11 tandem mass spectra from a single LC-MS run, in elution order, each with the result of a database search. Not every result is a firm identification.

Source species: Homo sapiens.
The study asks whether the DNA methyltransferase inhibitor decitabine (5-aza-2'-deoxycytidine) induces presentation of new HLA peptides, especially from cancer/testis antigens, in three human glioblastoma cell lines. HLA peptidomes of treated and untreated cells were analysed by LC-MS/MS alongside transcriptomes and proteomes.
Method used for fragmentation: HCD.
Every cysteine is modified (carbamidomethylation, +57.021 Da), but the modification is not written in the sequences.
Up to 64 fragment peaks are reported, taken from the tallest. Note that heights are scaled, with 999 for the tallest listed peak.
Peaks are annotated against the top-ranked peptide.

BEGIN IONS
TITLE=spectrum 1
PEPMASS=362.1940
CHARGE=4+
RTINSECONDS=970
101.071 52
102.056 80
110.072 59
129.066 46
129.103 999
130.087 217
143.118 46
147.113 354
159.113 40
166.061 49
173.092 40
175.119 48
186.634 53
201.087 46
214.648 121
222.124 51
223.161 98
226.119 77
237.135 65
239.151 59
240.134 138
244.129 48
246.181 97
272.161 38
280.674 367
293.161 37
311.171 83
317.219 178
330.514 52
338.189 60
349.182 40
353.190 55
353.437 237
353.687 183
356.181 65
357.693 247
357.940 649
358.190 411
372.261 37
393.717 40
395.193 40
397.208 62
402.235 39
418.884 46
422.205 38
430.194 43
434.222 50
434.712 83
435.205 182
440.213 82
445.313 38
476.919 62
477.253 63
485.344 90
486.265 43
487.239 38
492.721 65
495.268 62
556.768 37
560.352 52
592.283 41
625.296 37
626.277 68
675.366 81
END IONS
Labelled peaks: 147.113 [y1]; 246.181 [y2]; 317.219 [y3]; 159.113 [y3++]; 445.313 [y4]; 223.161 [y4++]; 280.674 [y5++]; 675.366 [y6]; 338.189 [y6++]; 402.235 [y7++]; 495.268 [y9++]; 330.514 [y9+++]; 397.208 [y11+++]; 129.103 [y1-H2O]; 130.087 [y1-NH3]; 214.648 [y4-NH3++]; 272.161 [y5-NH3++]; 486.265 [y9-H2O++]; 239.151 [b2-H2O]; 240.134 [b2-NH3]; 311.171 [b3-NH3]; 440.213 [b4-NH3]; 625.296 [b6-H2O]; 626.277 [b6-NH3]; 434.712 [b8-H2O++]; 435.205 [b8-NH3++]; 492.721 [b9-NH3++]; 556.768 [b10-NH3++]; 592.283 [b11-NH3++]; 101.071 [a1]; 357.693 [parent-H2O++++]; 357.940 [parent-NH3++++]; 173.092 [int. AE-CO]; 201.087 [int. AE]; 244.129 [int. DK]; 430.194 [int. ADKN[Deamidated]]; 102.056 [imm. E]; 358.190 [parent-NH3++++ iso1]
Interpretation: QKAEADKN[Deamidated]DKAVK [0.90]
Formula: C60H104N18O23
Bonds covered: 9 of 12
Order taken from the database: Q1-K2, A3-E4, A5-D6

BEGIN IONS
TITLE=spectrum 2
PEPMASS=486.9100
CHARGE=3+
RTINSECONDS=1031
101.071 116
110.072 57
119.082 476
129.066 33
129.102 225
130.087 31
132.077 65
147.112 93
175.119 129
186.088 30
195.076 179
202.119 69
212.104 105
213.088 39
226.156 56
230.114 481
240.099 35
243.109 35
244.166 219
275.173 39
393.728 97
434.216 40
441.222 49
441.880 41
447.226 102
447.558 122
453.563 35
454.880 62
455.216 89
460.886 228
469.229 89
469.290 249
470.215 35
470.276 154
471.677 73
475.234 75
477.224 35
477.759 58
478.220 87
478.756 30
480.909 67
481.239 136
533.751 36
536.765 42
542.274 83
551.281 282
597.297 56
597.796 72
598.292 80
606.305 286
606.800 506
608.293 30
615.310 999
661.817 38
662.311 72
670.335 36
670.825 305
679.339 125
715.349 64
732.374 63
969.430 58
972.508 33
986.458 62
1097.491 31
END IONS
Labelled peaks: 147.112 [y1]; 244.166 [y2]; 393.728 [y6++]; 972.508 [y8]; 551.281 [y9++]; 615.310 [y10++]; 679.339 [y11++]; 230.114 [b2]; 129.102 [y1-H2O]; 130.087 [y1-NH3]; 226.156 [y2-H2O]; 542.274 [y9-H2O++]; 606.305 [y10-H2O++]; 606.800 [y10-NH3++]; 670.335 [y11-H2O++]; 670.825 [y11-NH3++]; 212.104 [b2-H2O]; 213.088 [b2-NH3]; 202.119 [a2]; 480.909 [parent-H2O+++]; 481.239 [parent-NH3+++]; 101.071 [imm. Q]
Interpretation: TQQEGEEREKPK [0.99]
Formula: C59H99N19O24
Bonds covered: 7 of 11
Order taken from the database: G5-E6, E7-K10

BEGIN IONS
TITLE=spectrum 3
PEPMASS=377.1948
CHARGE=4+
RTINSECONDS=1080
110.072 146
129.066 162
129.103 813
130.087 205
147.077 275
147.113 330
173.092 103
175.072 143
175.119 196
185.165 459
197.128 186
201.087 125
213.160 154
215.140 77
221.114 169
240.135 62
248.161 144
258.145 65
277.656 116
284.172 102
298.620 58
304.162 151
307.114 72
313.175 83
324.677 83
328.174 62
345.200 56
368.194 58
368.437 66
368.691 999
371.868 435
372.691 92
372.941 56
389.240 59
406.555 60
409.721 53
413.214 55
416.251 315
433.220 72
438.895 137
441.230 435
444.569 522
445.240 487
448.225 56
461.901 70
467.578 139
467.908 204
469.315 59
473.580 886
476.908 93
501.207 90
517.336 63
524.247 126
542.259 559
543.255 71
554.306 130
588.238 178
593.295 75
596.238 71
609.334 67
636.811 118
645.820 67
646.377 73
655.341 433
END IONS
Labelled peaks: 147.113 [y1]; 389.240 [y3]; 517.336 [y4]; 646.377 [y5]; 416.251 [y7++]; 609.334 [y10++]; 406.555 [y10+++]; 444.569 [y11+++]; 473.580 [y12+++]; 175.072 [b2]; 129.103 [y1-H2O]; 130.087 [y1-NH3]; 258.145 [y2-H2O]; 147.077 [a2]; 372.691 [parent-H2O++++]; 372.941 [parent-NH3++++]; 501.207 [int. NDRD]
Interpretation: SSNDRDGKEKLEK [0.99]
Formula: C60H104N20O25
Bonds covered: 8 of 12
Order taken from the database: D4-D6, G7-K8, L11-E12

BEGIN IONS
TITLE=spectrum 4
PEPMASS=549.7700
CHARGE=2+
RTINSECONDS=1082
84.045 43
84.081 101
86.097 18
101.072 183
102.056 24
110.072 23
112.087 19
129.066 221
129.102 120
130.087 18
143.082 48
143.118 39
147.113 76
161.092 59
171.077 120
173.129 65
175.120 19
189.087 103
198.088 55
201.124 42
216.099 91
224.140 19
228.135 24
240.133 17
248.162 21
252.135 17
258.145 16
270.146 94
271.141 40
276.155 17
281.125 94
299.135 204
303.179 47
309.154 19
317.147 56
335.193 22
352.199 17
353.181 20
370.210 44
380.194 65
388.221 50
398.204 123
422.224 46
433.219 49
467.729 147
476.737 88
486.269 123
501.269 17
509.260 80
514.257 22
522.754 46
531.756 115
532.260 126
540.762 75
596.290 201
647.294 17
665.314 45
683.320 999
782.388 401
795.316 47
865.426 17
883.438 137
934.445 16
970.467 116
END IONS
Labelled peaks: 147.113 [y1]; 248.162 [y2]; 335.193 [y3]; 422.224 [y4]; 509.260 [y5]; 596.290 [y6]; 683.320 [y7]; 782.388 [y8]; 883.438 [y9]; 970.467 [y10]; 129.066 [b2]; 216.099 [b3]; 317.147 [b4]; 129.102 [y1-H2O]; 130.087 [y1-NH3]; 665.314 [y7-H2O]; 865.426 [y9-H2O]; 433.219 [y9-H2O++]; 476.737 [y10-H2O++]; 198.088 [b3-H2O]; 299.135 [b4-H2O]; 398.204 [b5-H2O]; 101.072 [a2]; 540.762 [parent-H2O++]; 161.092 [int. ST-CO]; 171.077 [int. ST-H2O]; 173.129 [int. TV-CO]; 189.087 [int. ST]; 201.124 [int. TV]; 84.081 [imm. K-NH3]
Interpretation: GASTVSSSSSTK [0.99]
Formula: C42H75N13O21
Bonds covered: 10 of 11
Order taken from the database: G1-A2

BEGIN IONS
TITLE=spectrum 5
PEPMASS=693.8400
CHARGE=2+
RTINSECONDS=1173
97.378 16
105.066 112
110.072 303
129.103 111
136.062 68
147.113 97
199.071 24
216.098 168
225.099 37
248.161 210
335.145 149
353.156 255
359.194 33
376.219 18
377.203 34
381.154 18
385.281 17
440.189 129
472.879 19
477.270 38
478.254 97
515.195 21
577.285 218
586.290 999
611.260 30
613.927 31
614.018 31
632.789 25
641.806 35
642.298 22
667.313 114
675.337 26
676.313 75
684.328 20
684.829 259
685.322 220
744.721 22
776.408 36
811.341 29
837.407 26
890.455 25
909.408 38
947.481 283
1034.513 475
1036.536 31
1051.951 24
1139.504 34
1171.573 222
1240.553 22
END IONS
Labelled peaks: 147.113 [y1]; 248.161 [y2]; 377.203 [y3]; 478.254 [y4]; 776.408 [y7]; 890.455 [y8]; 947.481 [y9]; 1034.513 [y10]; 1171.573 [y11]; 586.290 [y11++]; 216.098 [b2]; 353.156 [b3]; 440.189 [b4]; 611.260 [b6]; 909.408 [b9]; 1139.504 [b11]; 1240.553 [b12]; 129.103 [y1-H2O]; 359.194 [y3-H2O]; 577.285 [y11-H2O++]; 641.806 [y12-NH3++]; 199.071 [b2-NH3]; 335.145 [b3-H2O]; 684.829 [parent-H2O++]; 685.322 [parent-NH3++]; 225.099 [int. HS]; 110.072 [imm. H]
Interpretation: SQHSGNAQVTQ[Deamidated]TK [0.75]; else SQHSGNAQ[Deamidated]VTQTK [0.25]

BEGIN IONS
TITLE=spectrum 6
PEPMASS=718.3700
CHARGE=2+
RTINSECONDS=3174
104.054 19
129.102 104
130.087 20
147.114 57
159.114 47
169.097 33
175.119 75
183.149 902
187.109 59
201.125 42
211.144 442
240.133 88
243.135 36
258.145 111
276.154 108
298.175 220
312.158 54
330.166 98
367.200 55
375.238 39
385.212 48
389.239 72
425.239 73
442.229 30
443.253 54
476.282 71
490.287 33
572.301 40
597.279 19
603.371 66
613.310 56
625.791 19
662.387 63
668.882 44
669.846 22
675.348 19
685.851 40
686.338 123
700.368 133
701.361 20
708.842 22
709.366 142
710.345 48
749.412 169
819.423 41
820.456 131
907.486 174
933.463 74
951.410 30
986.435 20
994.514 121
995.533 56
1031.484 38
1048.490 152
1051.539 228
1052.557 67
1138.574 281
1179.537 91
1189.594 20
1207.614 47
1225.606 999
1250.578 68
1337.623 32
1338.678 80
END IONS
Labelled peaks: 175.119 [y1]; 375.238 [y3]; 476.282 [y4]; 662.387 [y6]; 749.412 [y7]; 820.456 [y8]; 907.486 [y9]; 994.514 [y10]; 1051.539 [y11]; 1138.574 [y12]; 1225.606 [y13]; 613.310 [y13++]; 1338.678 [y14]; 669.846 [y14++]; 211.144 [b2]; 298.175 [b3]; 385.212 [b4]; 442.229 [b5]; 1207.614 [y13-H2O]; 367.200 [b4-H2O]; 183.149 [a2]; 709.366 [parent-H2O++]; 159.114 [int. SV-CO]; 169.097 [int. SV-H2O]; 187.109 [int. SV]; 201.125 [int. IS]
Interpretation: PISSGSSASSVTVTR [0.90]
Formula: C58H102N18O24
Bonds covered: 12 of 14
Order taken from the database: S10-V11, V13-T14

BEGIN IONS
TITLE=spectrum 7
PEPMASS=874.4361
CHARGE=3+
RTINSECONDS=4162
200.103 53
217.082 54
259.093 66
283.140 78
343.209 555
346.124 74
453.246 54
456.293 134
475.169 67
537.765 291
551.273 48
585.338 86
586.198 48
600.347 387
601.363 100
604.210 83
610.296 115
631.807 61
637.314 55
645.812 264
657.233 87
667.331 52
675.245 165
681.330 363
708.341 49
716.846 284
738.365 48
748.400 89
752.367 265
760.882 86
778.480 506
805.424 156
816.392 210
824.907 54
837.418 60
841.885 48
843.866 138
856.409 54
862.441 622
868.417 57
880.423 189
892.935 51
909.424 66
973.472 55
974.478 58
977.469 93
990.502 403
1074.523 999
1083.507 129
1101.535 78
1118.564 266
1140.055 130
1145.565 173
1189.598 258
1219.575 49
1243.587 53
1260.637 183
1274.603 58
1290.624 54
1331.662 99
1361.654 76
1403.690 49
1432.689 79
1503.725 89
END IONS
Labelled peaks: 343.209 [y3]; 456.293 [y4]; 585.338 [y5]; 748.400 [y6]; 805.424 [y7]; 862.441 [y8]; 990.502 [y9]; 1118.564 [y10]; 1189.598 [y11]; 1260.637 [y12]; 1331.662 [y13]; 892.935 [y18++]; 283.140 [b3]; 453.246 [b5]; 837.418 [b8]; 974.478 [b9]; 1219.575 [b12]; 610.296 [b12++]; 1290.624 [b13]; 645.812 [b13++]; 1361.654 [b14]; 681.330 [b14++]; 1432.689 [b15]; 716.846 [b15++]; 1503.725 [b16]; 752.367 [b16++]; 816.392 [b17++]; 880.423 [b18++]; 1083.507 [b22++]; 1140.055 [b23++]; 973.472 [y9-NH3]; 1101.535 [y10-NH3]; 551.273 [y10-NH3++]; 1243.587 [y12-NH3]; 708.341 [b15-NH3++]; 868.417 [parent-H2O+++]; 200.103 [int. AQ]
Interpretation: PGQGIQQQHSSAAAAAQQGGYEIPAR [0.99]
Formula: C110H173N37O38
Bonds covered: 16 of 25
Order taken from the database: P1-Q3, G4-I5, S10-A12, P24-R26

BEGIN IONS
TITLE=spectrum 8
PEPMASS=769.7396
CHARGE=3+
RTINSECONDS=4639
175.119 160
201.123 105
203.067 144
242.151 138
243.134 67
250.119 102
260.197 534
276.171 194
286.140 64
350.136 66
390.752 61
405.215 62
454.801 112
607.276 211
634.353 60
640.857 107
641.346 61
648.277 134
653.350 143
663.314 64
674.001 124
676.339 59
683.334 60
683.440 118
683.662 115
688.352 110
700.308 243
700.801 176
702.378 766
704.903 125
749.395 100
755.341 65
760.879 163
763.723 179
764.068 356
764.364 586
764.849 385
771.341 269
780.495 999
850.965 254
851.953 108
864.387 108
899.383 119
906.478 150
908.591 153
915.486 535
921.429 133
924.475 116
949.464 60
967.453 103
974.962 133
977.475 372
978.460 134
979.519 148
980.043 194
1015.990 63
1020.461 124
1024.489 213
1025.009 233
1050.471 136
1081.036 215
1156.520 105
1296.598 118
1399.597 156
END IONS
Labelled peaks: 260.197 [y2]; 683.440 [y6]; 780.495 [y7]; 390.752 [y7++]; 908.591 [y8]; 454.801 [y8++]; 640.857 [y11++]; 704.903 [y12++]; 850.965 [y14++]; 915.486 [y15++]; 979.519 [y16++]; 702.378 [y17+++]; 203.067 [b2]; 350.136 [b3]; 607.276 [b5]; 899.383 [b7]; 1156.520 [b9]; 1399.597 [b11]; 700.308 [b11++]; 764.364 [b12++]; 974.962 [b16++]; 1024.489 [b17++]; 1081.036 [b18++]; 906.478 [y15-H2O++]; 755.341 [b12-H2O++]; 1015.990 [b17-NH3++]; 763.723 [parent-H2O+++]; 764.068 [parent-NH3+++]; 276.171 [int. FK]; 405.215 [int. FKE]
Interpretation: SDFKEYEKEQDKPPNLVLK [0.99]
Formula: C104H163N25O34
Bonds covered: 13 of 18
Order taken from the database: S1-D2, Y6-E7, Q10-D11, P14-L16

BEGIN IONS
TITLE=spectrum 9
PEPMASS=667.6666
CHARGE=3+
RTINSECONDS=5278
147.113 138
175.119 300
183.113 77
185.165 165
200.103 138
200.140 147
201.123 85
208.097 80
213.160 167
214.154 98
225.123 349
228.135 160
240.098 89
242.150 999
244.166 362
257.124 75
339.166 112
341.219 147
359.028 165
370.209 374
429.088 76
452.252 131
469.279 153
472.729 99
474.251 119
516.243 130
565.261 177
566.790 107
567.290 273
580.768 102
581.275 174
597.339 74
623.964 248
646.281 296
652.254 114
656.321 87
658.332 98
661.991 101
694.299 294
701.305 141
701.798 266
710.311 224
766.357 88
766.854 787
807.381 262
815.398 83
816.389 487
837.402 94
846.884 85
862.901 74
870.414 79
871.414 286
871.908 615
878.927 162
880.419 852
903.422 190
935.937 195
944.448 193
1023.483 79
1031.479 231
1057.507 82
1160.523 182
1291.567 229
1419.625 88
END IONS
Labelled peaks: 175.119 [y1]; 565.261 [y5]; 694.299 [y6]; 807.381 [y7]; 944.448 [y8]; 472.729 [y8++]; 1031.479 [y9]; 516.243 [y9++]; 1160.523 [y10]; 580.768 [y10++]; 1291.567 [y11]; 646.281 [y11++]; 1419.625 [y12]; 710.311 [y12++]; 766.854 [y13++]; 816.389 [y14++]; 880.419 [y15++]; 242.150 [b2]; 370.209 [b3]; 469.279 [b4]; 701.305 [y12-H2O++]; 701.798 [y12-NH3++]; 871.414 [y15-H2O++]; 871.908 [y15-NH3++]; 935.937 [y16-NH3++]; 225.123 [b2-NH3]; 452.252 [b4-NH3]; 214.154 [a2]; 661.991 [parent-NH3+++]; 185.165 [int. VL-CO]; 200.140 [int. QV-CO]; 213.160 [int. VL]; 228.135 [int. QV]; 257.124 [int. QQ]; 341.219 [int. QVL]
Interpretation: LQQVLQMESHIQ[Deamidated]STSDR [0.99]
Formula: C82H137N25O31S
Bonds covered: 12 of 16
Order taken from the database: L1-Q2, S13-D16

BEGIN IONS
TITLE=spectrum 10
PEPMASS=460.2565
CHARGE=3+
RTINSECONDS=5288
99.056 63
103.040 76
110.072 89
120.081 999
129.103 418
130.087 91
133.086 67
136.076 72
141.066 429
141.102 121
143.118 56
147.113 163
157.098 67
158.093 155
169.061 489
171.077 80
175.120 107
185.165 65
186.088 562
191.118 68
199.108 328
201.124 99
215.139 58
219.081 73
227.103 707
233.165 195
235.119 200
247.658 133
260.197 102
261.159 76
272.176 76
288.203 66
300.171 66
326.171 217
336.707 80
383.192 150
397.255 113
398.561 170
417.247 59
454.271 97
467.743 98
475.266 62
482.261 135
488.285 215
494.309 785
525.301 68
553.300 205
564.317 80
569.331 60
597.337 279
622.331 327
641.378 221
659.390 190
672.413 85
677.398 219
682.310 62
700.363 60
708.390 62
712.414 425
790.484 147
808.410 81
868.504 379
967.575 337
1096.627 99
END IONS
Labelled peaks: 147.113 [y1]; 260.197 [y2]; 397.255 [y3]; 494.309 [y4]; 247.658 [y4++]; 641.378 [y5]; 712.414 [y6]; 868.504 [y8]; 967.575 [y9]; 597.337 [y11++]; 398.561 [y11+++]; 186.088 [b2]; 129.103 [y1-H2O]; 130.087 [y1-NH3]; 169.061 [b2-NH3]; 158.093 [a2]; 157.098 [int. VG]; 199.108 [int. PQ[Deamidated]-CO]; 227.103 [int. PQ[Deamidated]]; 235.119 [int. PH]; 326.171 [int. PQ[Deamidated]V]; 383.192 [int. PQ[Deamidated]VG]; 482.261 [int. PQ[Deamidated]VGV]; 553.300 [int. PQ[Deamidated]VGVA]; 110.072 [imm. H]; 120.081 [imm. F]
Interpretation: ANPQ[Deamidated]VGVAFPHIK [0.99]
Formula: C64H99N17O17
Bonds covered: 9 of 12
Order taken from the database: A1-N2, P3-Q4, G6-V7

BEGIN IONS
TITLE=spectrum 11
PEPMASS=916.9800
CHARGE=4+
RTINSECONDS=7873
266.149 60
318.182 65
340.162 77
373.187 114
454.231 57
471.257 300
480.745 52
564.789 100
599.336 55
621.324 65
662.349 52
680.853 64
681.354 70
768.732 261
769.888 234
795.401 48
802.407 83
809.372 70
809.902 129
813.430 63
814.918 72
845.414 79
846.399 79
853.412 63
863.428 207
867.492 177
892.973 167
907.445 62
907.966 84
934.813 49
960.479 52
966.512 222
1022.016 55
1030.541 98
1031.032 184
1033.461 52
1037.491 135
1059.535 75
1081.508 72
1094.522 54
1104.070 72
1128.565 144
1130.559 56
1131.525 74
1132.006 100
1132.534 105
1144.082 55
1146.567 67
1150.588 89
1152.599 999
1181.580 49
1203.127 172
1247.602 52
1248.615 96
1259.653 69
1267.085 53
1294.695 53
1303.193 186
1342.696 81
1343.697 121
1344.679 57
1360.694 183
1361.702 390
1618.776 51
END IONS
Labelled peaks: 814.918 [y14++]; 892.973 [y16++]; 966.512 [y17++]; 1030.541 [y18++]; 1104.070 [y19++]; 1152.599 [y20++]; 768.732 [y20+++]; 1203.127 [y21++]; 802.407 [y21+++]; 1303.193 [y23++]; 318.182 [b3]; 662.349 [b7]; 863.428 [b9]; 960.479 [b10]; 1059.535 [b11]; 1146.567 [b12]; 1259.653 [b13]; 1360.694 [b14]; 1022.016 [y18-NH3++]; 1144.082 [y20-NH3++]; 845.414 [b9-H2O]; 846.399 [b9-NH3]; 1128.565 [b12-H2O]; 1342.696 [b14-H2O]; 1343.697 [b14-NH3]; 373.187 [int. PFQ]; 1361.702 [b14 iso1]
Interpretation: FGLSSGLSNPVSLTPFQFGVSNLGQEEKKEELPK selected as M+1 [0.90]
Formula: C165H259N41O53
Bonds covered: 13 of 33
Order taken from the database: F1-L3, S4-L7, S8-N9, G19-V20, S21-K34